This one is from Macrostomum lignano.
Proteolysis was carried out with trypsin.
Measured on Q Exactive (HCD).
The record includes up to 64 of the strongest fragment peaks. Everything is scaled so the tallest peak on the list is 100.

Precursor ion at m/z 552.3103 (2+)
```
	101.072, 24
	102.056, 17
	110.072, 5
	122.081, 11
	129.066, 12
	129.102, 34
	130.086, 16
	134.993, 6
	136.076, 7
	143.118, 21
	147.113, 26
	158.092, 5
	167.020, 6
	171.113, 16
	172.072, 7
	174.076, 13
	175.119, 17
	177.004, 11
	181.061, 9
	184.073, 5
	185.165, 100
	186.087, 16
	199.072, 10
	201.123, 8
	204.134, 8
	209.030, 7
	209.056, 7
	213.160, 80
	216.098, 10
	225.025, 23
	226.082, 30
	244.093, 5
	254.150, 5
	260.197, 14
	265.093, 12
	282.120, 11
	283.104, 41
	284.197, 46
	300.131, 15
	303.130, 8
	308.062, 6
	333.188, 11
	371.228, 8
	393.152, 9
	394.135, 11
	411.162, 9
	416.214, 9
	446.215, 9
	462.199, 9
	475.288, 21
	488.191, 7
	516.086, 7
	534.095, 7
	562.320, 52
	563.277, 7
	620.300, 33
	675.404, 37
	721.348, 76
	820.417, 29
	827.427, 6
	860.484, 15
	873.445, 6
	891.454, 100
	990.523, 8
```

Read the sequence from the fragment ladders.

The 2+ precursor ion, m/z 552.3103, has neutral mass 1102.606 Da.

y series, reading in from the C-terminus, initial value water plus a proton (19.018):
y1 175.119: +156.101 = R
y3 333.188: +158.069 = a gap that could be A + S, or G + T
y5 563.277: +230.089 = a gap that could be E + T, or M + V
y6 620.300: +57.023 = G
y7 721.348: +101.048 = T
y8 820.417: +99.069 = V
y9 891.454: +71.037 = A
y10 990.523: +99.069 = V
Last y ion to MH+: 113.09 = L/I

b series, reading in from the N-terminus, initial value a proton (1.007):
b2 213.160: +212.153 = a gap that could be L/I + V
b3 284.197: +71.037 = A

What the steps support is LVAVTG<230.089><158.069>R; they leave the rest open. L stands for leucine or isoleucine, which have the same mass.

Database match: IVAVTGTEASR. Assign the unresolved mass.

The gap of 230.089 is TE, calculated 230.090.
The gap of 158.069 is AS, calculated 158.069.
Total: 1102.598 Da calculated, 1102.606 Da from the precursor.

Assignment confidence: fairly confident, 90%
Assigned peaks:
* 102.06 = immonium E
* 143.12 = int VA-CO
* 158.09 = y1-NH3
* 171.11 = int VA
* 175.12 = y1
* 185.17 = a2
* 201.12 = int VT
* 213.16 = b2
* 284.20 = b3
* 333.19 = y3
* 371.23 = int VAVT
* 563.28 = y5
* 620.30 = y6
* 721.35 = y7
* 820.42 = y8
* 873.45 = y9-H2O
* 891.45 = y9
* 990.52 = y10